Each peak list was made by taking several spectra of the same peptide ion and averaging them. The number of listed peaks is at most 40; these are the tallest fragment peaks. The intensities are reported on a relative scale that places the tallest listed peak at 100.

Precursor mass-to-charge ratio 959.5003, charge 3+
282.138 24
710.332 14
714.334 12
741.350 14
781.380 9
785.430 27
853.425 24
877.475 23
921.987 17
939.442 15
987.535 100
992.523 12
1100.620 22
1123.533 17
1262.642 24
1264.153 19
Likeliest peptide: [+42.0106]-AAPAPSGAASAAASPSPLMQLPSPFAELVK 60%
Assignments: 282.138 (b3) | 785.430 (y14^2+) | 877.475 (y16^2+) | 987.535 (y9) | 1100.620 (y10) | 1123.533 (b14) | 1262.642 (y26^2+)

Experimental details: The biological source of the sample is Zea mays. Precursors were fragmented using CID.